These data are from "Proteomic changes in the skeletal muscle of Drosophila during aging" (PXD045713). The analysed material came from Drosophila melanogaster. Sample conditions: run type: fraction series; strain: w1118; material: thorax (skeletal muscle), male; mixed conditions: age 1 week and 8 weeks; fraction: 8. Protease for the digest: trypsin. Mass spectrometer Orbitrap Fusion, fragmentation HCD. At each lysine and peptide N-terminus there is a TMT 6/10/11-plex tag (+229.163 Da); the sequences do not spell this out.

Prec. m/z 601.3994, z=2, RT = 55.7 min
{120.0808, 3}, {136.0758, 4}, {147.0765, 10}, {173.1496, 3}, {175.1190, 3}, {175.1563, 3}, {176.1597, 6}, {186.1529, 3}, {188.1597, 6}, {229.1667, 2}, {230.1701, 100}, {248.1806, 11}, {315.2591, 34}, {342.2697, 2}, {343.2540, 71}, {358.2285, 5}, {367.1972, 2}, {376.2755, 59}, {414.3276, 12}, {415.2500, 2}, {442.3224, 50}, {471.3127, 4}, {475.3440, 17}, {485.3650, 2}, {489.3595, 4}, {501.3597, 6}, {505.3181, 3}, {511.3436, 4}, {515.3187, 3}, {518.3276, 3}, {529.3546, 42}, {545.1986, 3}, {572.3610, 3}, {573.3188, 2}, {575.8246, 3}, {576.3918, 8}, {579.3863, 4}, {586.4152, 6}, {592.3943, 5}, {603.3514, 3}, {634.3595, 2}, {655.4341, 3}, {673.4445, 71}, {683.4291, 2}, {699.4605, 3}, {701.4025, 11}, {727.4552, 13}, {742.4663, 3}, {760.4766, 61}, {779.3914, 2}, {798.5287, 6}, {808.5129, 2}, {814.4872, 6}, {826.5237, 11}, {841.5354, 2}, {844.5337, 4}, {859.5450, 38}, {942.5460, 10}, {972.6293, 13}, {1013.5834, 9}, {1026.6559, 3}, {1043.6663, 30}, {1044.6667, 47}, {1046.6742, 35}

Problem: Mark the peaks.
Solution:
376.2755 y1
475.3440 y2
576.3918 y3
673.4445 y4
760.4766 y5
859.5450 y6
343.2540 b1
442.3224 b2
529.3546 b3
727.4552 b5
826.5237 b6
655.4341 y4-H2O
742.4663 y5-H2O
841.5354 y6-H2O
511.3436 b3-H2O
808.5129 b6-H2O
315.2591 a1
414.3276 a2
501.3597 a3
699.4605 a5
798.5287 a6
592.3943 p-H2O++
230.1701 whole tag

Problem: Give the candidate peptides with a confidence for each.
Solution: LVSPTVK [99%]

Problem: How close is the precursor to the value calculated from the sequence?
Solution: -0.4 ppm, based on a calculated m/z of 601.3997.